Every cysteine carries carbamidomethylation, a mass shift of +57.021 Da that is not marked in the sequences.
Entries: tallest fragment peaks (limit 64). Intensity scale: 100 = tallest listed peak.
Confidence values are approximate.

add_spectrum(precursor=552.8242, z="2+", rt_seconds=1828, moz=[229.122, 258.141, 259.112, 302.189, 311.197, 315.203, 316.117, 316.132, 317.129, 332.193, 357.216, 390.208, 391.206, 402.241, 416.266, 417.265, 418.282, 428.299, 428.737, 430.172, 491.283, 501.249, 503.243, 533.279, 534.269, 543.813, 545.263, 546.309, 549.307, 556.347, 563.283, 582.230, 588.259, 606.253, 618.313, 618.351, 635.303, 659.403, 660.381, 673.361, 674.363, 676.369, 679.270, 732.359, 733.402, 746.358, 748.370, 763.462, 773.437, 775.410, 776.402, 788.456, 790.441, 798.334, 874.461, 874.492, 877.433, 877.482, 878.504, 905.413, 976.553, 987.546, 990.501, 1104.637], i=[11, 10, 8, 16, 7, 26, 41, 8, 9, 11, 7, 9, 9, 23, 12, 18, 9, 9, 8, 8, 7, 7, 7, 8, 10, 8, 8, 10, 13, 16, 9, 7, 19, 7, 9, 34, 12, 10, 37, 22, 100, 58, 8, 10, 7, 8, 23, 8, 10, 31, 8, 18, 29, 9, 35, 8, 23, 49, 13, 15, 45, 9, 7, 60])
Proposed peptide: KVSLQFSPAK, probability 0.99
Chemical formula: C51H85N13O14
Precursor mass error: -0.0 ppm
Intensity explained: 19%
Backbone bonds with an ion: 6 of 9
Order not fixed by the main ion series: L4-Q5, P8-K10
Ions assigned:
315.20 → b3
402.24 → y4
543.81 → p-H2O 2+
549.31 → y5
556.35 → b5
790.44 → b7
877.48 → y8
976.55 → y9

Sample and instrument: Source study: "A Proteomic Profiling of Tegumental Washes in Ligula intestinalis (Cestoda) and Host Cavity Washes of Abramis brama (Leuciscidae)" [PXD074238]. The study characterises the host–parasite interface between Ligula intestinalis plerocercoids and their fish host, the common bream. Proteomes of tegumental washes from the parasite surface and of body cavity washes from infected and uninfected bream were compared, with each sample run in duplicate. Sample conditions: extract: PBS wash with protease inhibitors. The proteins were cleaved with trypsin. The instrument was timsTOF Pro.